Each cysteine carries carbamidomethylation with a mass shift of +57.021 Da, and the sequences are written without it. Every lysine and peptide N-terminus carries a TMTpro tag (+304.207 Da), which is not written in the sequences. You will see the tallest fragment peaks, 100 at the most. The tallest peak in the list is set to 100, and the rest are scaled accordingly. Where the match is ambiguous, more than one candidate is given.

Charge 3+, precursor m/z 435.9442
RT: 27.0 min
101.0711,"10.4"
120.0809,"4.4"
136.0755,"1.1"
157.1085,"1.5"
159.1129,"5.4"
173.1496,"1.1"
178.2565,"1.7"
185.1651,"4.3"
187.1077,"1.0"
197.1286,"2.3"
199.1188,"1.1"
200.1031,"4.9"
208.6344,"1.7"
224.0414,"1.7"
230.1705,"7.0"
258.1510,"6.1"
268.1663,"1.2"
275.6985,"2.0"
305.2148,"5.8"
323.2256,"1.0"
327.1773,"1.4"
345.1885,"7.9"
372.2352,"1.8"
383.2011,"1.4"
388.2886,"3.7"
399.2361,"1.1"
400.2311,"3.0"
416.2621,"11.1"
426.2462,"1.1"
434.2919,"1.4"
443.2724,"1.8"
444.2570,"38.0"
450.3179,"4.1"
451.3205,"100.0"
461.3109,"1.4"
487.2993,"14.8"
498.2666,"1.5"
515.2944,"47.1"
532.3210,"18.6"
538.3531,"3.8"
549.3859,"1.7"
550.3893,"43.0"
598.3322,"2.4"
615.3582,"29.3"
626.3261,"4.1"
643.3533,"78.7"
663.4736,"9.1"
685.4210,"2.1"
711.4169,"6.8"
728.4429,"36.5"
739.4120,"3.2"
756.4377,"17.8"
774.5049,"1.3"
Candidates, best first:
#1 GHSGLVK [70%]
#2 anything else [30%]
Neutral mass: 1304.811 Da
Annotated peaks: 451.32 [y1+], 550.39 [y2+], 275.70 [y2++], 663.47 [y3+], 643.35 [b4+], 756.44 [b5+], 434.29 [y1-NH3+], 615.36 [a4+], 728.44 [a5+], 305.21 [whole tag]

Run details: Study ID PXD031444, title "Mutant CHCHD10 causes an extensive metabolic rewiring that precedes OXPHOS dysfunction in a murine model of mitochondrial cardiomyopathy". Sample source (organism): Mus musculus. The sample: material: heart. The digesting enzyme was trypsin. Fragmentation by HCD; spectra measured on Orbitrap Fusion Lumos.